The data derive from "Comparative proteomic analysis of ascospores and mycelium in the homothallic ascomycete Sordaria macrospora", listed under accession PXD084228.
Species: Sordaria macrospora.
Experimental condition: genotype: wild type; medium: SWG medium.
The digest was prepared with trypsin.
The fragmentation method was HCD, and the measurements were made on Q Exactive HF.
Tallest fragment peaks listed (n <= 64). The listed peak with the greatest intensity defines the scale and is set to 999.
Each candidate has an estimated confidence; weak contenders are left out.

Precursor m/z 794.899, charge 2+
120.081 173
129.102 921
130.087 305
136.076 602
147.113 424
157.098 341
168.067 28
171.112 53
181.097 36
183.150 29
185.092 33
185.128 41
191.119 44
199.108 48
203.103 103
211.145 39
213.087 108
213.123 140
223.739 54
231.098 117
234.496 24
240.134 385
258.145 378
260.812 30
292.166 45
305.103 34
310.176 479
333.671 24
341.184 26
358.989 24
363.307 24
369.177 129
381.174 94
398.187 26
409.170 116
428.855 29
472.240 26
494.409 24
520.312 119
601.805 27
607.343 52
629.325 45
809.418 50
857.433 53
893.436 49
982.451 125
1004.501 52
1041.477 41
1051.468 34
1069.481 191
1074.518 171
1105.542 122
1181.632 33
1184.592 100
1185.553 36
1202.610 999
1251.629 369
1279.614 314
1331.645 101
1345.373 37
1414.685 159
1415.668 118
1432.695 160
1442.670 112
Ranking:
1) GVTEPTFVESPLYK with a sodium ion in place of a proton (+21.982 Da) (unlocalised)	fairly high
Organism: Sordaria macrospora; Precursor neutral mass: 1587.783 Da
Peak annotations:
y1	147.113
y2	310.176
y4	520.312
y5	607.343
y7	857.433
y8	1004.501
y9	1105.542
y10	1202.610
y10²⁺	601.805
y11	1331.645
y12	1432.695
b2	157.098
b3	258.145
b9	982.451
b10	1069.481
b12	1279.614
b13	1442.670
y1-NH3	130.087
y2-H2O	292.166
y10-H2O	1184.592
y12-H2O	1414.685
y12-NH3	1415.668
b3-H2O	240.134
b4-H2O	369.177
b10-H2O	1051.468
a2	129.102
PT-CO internal	171.112
PT-H2O internal	181.097
PL-CO internal	183.150
SP internal	185.092
PT internal	199.108
TE-CO internal	203.103
PL internal	211.145
TE-H2O internal	213.087
TE internal	231.098
immonium F	120.081
immonium Y	136.076